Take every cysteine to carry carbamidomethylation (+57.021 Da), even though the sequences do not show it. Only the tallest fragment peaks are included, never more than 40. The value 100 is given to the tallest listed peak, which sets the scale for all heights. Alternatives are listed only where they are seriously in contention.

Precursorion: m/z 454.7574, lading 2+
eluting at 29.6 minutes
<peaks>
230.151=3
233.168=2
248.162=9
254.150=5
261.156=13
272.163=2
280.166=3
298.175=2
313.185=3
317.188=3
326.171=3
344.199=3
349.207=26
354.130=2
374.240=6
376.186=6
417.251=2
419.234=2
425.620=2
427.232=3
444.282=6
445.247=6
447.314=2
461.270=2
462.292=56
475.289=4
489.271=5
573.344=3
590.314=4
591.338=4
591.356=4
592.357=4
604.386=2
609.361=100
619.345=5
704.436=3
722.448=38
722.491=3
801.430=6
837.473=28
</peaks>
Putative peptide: ADIFLTTK
Assignment confidence: 99%
PTMs: none; Precursor error: -1.4 ppm; Matched intensity: 76%; Backbone bonds with an ion: 6 of 7; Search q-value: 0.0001; Source protein: Oxidoreductase, aldo/keto reductase family (BruAb2_0178, Q579R2); Protein positions: 68-75; Species: Brucella abortus
Interpreted peaks: 248.162 = y(2) | 349.207 = y(3) | 462.292 = y(4) | 609.361 = y(5) | 722.448 = y(6) | 837.473 = y(7) | 419.234 = y(7)^2 | 230.151 = y(2)-H2O | 444.282 = y(4)-H2O | 591.356 = y(5)-H2O | 704.436 = y(6)-H2O | 272.163 = a(3) | 376.186 = int(DIF) | 475.289 = int(IFLT) | 489.271 = int(DIFL)

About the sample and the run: In terms of species, the sample is from Brucella abortus. Sample conditions: material: cell lysate; extract: Strep-tag affinity pull-down of MpcA (MagStrep XT beads). Digestion enzyme: trypsin. Analysis was carried out on timsTOF Pro.